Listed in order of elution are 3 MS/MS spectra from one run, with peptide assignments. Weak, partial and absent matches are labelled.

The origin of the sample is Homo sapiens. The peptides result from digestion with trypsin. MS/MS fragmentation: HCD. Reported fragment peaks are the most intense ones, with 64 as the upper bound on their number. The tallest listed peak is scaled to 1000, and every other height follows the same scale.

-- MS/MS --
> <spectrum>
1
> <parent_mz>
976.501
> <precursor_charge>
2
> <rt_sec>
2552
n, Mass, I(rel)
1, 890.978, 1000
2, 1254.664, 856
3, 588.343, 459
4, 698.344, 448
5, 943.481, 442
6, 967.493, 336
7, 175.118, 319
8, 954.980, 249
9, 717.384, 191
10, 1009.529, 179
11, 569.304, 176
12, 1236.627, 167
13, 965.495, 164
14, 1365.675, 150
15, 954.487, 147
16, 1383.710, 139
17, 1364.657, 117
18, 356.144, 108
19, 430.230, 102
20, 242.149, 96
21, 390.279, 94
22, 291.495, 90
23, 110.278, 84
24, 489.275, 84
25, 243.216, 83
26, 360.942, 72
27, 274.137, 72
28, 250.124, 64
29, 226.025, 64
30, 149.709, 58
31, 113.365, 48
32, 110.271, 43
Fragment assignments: y1 (175.118); y4 (489.275); y5 (588.343); y6 (717.384); y8 (943.481); y11 (1254.664); y12 (1383.710); y15^2 (890.978); b4 (569.304); b5 (698.344); b8 (1009.529); b11 (1364.657); parent-H2O^2 (967.493); internal LQ (242.149); internal PEE (356.144)
Call: (ac)-ELQREPLTPEEVQSVR
Est. probability: 99%
Alternative assignments: none found

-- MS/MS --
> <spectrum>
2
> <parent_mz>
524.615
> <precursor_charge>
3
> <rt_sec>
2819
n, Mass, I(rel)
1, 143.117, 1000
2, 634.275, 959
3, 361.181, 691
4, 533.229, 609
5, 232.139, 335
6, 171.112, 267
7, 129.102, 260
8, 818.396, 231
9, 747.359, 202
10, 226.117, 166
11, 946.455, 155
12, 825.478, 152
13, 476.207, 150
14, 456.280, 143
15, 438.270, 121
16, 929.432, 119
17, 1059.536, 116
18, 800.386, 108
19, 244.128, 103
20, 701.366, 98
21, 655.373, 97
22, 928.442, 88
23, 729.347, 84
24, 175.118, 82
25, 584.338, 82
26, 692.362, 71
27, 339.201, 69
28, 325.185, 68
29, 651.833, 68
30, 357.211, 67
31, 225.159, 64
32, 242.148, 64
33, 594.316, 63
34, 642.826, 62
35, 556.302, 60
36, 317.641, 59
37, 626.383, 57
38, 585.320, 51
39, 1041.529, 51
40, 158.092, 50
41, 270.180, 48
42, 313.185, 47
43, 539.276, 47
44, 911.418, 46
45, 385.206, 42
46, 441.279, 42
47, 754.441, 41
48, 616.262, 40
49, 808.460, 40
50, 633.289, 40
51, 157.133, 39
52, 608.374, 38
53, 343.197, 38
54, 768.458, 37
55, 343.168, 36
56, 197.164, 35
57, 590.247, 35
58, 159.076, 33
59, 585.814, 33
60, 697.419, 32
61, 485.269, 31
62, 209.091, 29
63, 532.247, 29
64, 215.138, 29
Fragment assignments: y1 (175.118); y2 (232.139); y3 (361.181); y4 (476.207); y5 (533.229); y6 (634.275); y6^2 (317.641); y7 (747.359); y8 (818.396); y9 (946.455); y10 (1059.536); y11^2 (594.316); y12^2 (651.833); y13^2 (701.366); b2 (171.112); b3 (270.180); b4 (385.206); b6 (626.383); b7 (754.441); b8 (825.478); y1-NH3 (158.092); y3-H2O (343.168); y6-H2O (616.262); y7-H2O (729.347); y8-H2O (800.386); y9-H2O (928.442); y9-NH3 (929.432); y10-H2O (1041.529); y11-H2O^2 (585.320); y12-H2O^2 (642.826); y13-H2O^2 (692.362); b6-H2O (608.374); a2 (143.117); a4 (357.211); internal TG (159.076); internal LT (215.138); internal LQ (242.148); internal DK (244.128); internal LQA (313.185); internal VDK (343.197); internal KLQA (441.279); internal LVDK (456.280); internal DKLQ (485.269)
Call: GLVDKLQALTGN(deam)EGR
Est. probability: 99%
Alternative assignments: none found

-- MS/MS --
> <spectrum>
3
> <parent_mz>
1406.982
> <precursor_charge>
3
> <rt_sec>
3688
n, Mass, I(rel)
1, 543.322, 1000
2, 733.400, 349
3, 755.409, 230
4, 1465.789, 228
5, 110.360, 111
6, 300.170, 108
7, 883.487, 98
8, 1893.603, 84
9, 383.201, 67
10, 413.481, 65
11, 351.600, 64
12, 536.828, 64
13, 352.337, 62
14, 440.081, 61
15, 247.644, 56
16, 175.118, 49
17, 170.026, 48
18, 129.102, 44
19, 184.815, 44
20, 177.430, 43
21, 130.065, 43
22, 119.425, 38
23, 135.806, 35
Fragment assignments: y1 (175.118); y5 (543.322); y7 (755.409); y8 (883.487); y13 (1465.789); y13^2 (733.400); b2 (300.170); b3-H2O (383.201)
Call: LWTLSANDM(ox)EDDSMDLIDSDELLDPEDLKKPDPASLR
Est. probability: 30%
Alternative assignments: LWTLSANDMEDDSM(ox)DLIDSDELLDPEDLKKPDPASLR, 30%; other, 40%
Localization is not certain.